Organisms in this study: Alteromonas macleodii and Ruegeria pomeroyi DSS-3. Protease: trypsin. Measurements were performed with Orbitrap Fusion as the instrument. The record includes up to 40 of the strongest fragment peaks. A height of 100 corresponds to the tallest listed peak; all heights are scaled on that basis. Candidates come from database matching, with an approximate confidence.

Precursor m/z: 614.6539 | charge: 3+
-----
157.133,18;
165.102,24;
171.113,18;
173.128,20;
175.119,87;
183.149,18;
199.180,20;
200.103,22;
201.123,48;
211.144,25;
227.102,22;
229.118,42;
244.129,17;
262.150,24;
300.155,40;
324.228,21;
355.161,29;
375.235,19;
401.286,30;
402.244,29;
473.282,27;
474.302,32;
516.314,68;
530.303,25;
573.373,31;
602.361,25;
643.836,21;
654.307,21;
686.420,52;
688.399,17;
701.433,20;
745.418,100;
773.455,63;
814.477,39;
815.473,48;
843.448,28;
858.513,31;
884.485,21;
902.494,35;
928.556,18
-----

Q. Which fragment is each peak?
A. y1+ = 175.119, a2+ = 201.123, b2+ = 229.118, y2+ = 262.150, internal-PEQ = 355.161, y3+ = 375.235, y4+ = 474.302, y5+ = 573.373, b6+ = 654.307, y6+ = 688.399, y7+ = 745.418, y8+ = 858.513

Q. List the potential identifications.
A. IDPEQAMAQIGDVVLSR
Reliability: secure
Probably mixed in: ADLIDLLAGAVR, 2+, precursor 613.86. Ions: b3+ = 300.155, y4+ = 402.244, y5+ = 473.282, y8+ = 814.477